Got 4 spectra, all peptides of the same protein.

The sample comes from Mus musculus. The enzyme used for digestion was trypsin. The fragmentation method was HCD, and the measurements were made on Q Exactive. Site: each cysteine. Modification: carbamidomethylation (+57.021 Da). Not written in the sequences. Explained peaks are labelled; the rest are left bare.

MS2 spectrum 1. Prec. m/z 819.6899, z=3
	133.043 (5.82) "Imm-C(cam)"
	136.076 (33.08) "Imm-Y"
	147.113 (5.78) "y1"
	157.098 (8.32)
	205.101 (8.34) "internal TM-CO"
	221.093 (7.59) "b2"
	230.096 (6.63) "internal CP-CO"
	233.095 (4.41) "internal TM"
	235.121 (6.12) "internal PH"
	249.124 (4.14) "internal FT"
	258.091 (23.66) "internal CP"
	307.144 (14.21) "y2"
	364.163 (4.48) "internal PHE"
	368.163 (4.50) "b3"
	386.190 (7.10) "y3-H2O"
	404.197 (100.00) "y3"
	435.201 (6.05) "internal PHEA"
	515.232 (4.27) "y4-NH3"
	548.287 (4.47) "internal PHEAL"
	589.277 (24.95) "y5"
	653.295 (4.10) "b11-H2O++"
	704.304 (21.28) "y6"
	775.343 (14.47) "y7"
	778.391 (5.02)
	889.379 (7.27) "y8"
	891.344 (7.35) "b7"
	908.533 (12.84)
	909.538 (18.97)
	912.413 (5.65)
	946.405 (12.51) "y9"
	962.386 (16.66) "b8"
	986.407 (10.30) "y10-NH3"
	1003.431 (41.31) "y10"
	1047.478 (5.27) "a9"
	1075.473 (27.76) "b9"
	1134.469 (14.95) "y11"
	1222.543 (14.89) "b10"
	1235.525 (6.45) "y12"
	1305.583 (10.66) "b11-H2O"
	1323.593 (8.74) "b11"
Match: YGFCPHEALFTMGGNADGQPCK - 0.99

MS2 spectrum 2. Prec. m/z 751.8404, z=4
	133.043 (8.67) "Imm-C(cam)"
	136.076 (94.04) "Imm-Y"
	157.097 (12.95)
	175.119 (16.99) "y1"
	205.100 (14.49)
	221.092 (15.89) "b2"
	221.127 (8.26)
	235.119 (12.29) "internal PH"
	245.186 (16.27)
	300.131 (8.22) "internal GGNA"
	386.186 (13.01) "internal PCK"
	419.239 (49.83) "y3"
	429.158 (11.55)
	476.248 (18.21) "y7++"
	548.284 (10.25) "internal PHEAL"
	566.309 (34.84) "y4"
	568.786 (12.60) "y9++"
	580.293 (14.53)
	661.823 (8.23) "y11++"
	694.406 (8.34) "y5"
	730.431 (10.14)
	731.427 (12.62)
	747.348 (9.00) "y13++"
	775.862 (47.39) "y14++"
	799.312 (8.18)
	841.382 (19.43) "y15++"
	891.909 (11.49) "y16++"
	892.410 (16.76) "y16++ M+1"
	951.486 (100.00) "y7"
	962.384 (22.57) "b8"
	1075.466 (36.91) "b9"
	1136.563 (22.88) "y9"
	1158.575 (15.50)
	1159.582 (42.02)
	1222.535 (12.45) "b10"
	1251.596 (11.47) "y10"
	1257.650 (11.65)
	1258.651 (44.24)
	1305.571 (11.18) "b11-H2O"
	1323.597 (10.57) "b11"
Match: YGFCPHEALFTMGGNADGQPCKFPFR - 0.99

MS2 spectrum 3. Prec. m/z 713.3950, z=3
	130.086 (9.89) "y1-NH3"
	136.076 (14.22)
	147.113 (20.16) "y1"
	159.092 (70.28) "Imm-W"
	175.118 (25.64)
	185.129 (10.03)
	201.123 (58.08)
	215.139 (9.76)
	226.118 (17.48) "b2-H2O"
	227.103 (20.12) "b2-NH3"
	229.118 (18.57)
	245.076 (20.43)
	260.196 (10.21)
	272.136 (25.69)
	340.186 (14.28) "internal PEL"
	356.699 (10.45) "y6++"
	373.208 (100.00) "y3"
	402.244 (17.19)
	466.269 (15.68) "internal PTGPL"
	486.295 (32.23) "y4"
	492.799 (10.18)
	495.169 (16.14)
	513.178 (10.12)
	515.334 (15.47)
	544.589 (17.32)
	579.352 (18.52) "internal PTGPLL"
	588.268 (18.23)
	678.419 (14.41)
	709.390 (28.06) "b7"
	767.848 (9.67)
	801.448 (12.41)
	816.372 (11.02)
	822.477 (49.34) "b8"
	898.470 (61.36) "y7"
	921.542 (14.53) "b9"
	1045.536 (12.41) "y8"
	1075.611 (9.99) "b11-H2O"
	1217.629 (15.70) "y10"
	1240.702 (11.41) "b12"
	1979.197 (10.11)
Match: DKPTGPLLVATFWPELPEK - 0.99

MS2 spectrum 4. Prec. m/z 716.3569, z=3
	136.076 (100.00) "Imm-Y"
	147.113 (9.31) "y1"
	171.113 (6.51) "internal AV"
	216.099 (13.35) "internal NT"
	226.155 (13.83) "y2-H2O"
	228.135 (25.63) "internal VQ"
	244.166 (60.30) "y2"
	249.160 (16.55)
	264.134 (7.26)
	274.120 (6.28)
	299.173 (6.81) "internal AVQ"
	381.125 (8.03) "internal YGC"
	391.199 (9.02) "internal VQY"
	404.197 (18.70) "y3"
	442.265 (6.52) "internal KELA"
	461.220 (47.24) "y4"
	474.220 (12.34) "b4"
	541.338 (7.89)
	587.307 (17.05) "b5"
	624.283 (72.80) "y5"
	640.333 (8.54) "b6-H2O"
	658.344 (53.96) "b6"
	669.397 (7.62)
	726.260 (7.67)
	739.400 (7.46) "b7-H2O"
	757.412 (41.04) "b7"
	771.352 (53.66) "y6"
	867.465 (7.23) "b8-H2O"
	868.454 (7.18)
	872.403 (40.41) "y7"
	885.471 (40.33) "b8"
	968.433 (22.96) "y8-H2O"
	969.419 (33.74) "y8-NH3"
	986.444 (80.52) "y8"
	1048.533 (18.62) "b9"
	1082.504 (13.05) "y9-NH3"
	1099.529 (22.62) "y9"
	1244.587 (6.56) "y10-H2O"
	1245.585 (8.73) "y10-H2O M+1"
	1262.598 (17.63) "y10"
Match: TDKELAVQYLNTFYGCPK - 0.99

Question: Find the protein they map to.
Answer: 72 kDa type IV collagenase (Mmp2, P33434).

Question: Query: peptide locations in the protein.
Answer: TDKELAVQYLNTFYGCPK (45-62), YGFCPHEALFTMGGNADGQPCK (271-292), YGFCPHEALFTMGGNADGQPCKFPFR (271-296), DKPTGPLLVATFWPELPEK (503-521).

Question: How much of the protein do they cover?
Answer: 63 of 662 residues covered (10%).